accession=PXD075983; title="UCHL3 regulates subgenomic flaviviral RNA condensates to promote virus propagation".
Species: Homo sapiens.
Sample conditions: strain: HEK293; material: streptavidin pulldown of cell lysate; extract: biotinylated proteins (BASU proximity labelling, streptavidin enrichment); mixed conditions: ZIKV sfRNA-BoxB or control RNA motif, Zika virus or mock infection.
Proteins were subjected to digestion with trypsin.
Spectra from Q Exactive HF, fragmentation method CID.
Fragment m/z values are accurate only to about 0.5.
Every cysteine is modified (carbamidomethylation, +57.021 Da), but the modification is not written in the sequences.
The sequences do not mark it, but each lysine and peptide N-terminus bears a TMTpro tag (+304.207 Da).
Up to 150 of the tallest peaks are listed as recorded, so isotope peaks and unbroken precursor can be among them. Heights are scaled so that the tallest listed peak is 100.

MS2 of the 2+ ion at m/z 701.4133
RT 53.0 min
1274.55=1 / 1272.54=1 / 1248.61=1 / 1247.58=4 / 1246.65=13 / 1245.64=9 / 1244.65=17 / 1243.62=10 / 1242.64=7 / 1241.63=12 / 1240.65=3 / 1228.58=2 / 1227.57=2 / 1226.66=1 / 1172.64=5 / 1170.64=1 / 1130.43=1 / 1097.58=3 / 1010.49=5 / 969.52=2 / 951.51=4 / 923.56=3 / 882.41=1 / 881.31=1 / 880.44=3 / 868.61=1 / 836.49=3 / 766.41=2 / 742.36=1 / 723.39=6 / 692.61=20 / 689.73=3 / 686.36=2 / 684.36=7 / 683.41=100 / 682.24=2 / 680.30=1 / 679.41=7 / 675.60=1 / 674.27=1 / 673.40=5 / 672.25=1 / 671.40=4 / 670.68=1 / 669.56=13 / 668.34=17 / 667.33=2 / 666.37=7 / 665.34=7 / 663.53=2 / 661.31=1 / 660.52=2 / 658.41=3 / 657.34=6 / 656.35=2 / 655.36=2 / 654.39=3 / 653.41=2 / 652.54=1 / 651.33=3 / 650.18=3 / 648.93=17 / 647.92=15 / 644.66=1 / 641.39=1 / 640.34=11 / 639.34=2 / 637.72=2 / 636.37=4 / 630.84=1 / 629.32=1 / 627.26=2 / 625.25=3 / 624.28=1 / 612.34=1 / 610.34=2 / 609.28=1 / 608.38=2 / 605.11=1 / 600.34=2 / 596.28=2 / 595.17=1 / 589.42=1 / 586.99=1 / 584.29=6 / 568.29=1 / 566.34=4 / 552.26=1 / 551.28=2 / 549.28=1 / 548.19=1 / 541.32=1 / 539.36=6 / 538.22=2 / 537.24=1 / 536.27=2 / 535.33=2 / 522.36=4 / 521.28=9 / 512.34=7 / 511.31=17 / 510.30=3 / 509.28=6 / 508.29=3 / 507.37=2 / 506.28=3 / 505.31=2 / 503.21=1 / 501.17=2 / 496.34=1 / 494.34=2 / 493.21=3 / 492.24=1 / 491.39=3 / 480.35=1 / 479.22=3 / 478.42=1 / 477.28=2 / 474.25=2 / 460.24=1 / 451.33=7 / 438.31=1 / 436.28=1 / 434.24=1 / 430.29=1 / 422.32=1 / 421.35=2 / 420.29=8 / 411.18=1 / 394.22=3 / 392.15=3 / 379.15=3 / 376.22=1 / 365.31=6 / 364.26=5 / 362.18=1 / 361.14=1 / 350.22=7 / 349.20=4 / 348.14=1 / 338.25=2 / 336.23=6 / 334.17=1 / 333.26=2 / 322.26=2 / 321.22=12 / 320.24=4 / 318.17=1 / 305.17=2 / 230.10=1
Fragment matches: 636.37 y3 +NAK, 723.39 y4 +S, 836.49 y5 +L, 1010.49 y7 +SS, 392.15 b1 +S, 479.22 b2 +S, 566.34 b3 +S, 679.41 b4 +L, 766.41 b5 +S, 880.44 b6 +N, 951.51 b7 +A, 364.26 a1, 692.61 precursor-18^2, 480.35 b2 iso1, 680.30 b4 iso1, 881.31 b6 iso1
Ranking:
* SSSLSNAK	probable
Modified residues: only the fixed ones; Formula: C47[13C]14H106N12[15N]4O20; Precursor error: +0.0 ppm; Share of listed intensity explained: 11%; Source protein: U5 small nuclear ribonucleoprotein 200 kDa helicase (SNRNP200, O75643); Residues: 1491-1498; Taxon: Homo sapiens; Precursor neutral mass: 1400.812 Da; Termini: one end was not made by the enzyme; Residues the ladder does not order: none